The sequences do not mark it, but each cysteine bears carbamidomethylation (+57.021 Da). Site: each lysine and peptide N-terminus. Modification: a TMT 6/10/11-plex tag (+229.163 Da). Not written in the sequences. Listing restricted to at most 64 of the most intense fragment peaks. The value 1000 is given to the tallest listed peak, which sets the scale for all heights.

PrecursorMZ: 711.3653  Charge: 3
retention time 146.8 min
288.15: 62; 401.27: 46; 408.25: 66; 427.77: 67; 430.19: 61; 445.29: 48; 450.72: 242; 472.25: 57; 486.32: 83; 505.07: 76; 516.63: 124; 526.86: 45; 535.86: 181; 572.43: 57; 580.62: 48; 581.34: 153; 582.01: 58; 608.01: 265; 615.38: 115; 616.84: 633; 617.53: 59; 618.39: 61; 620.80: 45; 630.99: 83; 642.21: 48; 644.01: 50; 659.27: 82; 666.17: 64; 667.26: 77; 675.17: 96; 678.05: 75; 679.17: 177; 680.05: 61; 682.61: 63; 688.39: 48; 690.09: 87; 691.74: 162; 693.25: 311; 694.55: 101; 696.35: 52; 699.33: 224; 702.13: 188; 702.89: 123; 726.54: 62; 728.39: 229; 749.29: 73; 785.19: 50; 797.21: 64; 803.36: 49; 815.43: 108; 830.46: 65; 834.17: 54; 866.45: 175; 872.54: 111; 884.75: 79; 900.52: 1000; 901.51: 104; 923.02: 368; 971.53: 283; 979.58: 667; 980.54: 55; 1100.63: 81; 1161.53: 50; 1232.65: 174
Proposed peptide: TVANLSGCEAPDSEALIR
Certainty: 99%
Chemical formula: C86[13C]4H151N24[15N]O32S; Monoisotopic mass: 2131.0782 Da; Intensity explained: 61%; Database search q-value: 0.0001; Observed mass: 2131.074 Da; Order taken from the database: T1-V2, A3-N4, S13-E14
Annotation: 900.52: y8 | 979.58: b17++ | 616.84: b10++ | 923.02: b16++ | 971.53: y9 | 608.01: b10-H2O++ | 450.72: y8++ | 728.39: b5 | 866.45: b15++ | 1232.65: b10 | 581.34: b9++ | 615.38: b4 | 872.54: b7 | 815.43: b6 | 630.99: y11++ | 486.32: y9++ | 659.27: y12++ | 1100.63: y10 | 288.15: y2 | 430.19: b2 | 572.43: b9-H2O++ | 472.25: y4 | 1161.53: b9 | 803.36: y7 | 688.39: y6 | 401.27: y3

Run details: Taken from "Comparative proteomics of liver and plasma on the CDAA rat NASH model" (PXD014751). Sample source (organism): Rattus norvegicus. The sample: strain: Han Wistar (RjHan:WI); time: 12 weeks on diet; diet: CDAA and CSAA animals mixed in one TMT plex. Digestion was done with trypsin. MS instrument: Orbitrap Fusion Lumos | fragmentation: CID. Fragment m/z values are accurate only to about 0.5.